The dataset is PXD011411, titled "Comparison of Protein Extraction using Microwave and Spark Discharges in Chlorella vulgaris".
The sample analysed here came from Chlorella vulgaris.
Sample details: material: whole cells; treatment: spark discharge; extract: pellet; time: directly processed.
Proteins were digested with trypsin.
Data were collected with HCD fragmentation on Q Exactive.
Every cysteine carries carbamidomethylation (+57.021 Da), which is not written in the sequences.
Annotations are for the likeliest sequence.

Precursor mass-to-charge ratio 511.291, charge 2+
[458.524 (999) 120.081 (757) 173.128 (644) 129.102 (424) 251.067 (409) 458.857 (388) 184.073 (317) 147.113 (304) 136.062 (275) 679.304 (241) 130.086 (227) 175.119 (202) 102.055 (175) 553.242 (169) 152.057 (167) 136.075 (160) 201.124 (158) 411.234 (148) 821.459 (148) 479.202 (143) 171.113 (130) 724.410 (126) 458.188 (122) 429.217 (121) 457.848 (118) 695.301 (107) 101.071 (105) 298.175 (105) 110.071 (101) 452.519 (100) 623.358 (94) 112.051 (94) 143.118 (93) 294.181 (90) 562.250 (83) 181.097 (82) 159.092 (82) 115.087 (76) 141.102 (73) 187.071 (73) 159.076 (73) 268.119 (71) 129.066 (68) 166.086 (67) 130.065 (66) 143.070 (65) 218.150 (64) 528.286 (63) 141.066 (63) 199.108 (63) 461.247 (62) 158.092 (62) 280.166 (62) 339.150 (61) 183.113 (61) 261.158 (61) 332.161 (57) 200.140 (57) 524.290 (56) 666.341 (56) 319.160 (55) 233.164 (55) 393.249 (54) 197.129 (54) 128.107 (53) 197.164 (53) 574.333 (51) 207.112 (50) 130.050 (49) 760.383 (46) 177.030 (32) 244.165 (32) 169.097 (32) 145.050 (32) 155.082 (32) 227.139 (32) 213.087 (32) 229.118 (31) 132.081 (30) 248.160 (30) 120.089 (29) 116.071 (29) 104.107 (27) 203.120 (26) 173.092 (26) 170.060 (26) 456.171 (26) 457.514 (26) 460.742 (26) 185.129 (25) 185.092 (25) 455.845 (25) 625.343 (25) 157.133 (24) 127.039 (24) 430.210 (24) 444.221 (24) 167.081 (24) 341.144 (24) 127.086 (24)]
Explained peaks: y(1) +K at 147.113 | y(2) +F at 294.181 | y(3) +V at 393.249 | y(4) +M at 524.290 | y(5) +V at 623.358 | y(6) +T at 724.410 | y(7) +P at 821.459 | y(7)(2+) at 411.234 | b(2) +SI at 201.124 | b(3) +P at 298.175 | y(1)-H2O at 129.102 | y(1)-NH3 at 130.086 | b(2)-H2O at 183.113 | b(3)-H2O at 280.166 | a(2) at 173.128 | internal TVM at 332.161 | internal PTVM at 429.217 | internal PTVMV at 528.286 | imm. F at 120.081
Interpretation: SIPTVMVFK
Conf.: 99%
Modified residues: none
Chemical formula: C48H80N10O12S
Theoretical neutral mass: 1020.5678 Da
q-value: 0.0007
Organism: Chlorella vulgaris
Residues the ladder does not order: S1-I2